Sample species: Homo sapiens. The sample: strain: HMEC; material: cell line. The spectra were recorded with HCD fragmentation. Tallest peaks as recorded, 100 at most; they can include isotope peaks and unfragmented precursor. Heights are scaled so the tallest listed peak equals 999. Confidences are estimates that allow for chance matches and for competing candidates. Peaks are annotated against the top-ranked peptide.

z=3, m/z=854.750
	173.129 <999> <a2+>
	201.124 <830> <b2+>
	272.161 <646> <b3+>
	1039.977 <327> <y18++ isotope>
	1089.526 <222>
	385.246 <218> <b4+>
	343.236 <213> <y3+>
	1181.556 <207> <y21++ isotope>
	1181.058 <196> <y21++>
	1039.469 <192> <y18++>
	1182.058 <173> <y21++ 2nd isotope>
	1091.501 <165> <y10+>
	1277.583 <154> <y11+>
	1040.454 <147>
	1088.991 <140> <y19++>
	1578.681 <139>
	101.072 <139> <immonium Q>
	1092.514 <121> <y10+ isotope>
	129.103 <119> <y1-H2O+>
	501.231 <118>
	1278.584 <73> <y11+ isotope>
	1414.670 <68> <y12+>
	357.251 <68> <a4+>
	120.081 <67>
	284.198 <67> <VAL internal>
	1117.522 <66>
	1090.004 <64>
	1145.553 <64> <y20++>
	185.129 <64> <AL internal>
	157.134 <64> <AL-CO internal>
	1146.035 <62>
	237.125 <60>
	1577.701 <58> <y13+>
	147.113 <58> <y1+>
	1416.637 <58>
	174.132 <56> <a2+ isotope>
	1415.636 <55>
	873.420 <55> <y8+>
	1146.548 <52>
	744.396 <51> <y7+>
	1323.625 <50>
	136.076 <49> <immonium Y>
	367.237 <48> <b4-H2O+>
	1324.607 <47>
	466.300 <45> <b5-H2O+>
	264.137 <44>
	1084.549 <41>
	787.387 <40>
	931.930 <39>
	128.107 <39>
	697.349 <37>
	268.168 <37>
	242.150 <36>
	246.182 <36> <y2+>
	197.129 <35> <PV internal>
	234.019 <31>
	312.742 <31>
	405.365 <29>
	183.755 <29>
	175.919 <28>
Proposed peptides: {"TVALVTDNAVYHWSMEGESQPVK as its M+1 isotope": "medium", "TVALVTDN(+0.98)AVYHWSMEGESQPVK": "very low"}
Either deamidation, or the instrument picked a heavier isotope.
From protein: Clathrin heavy chain 1 (CLTC, Q00610)
Location: 118-140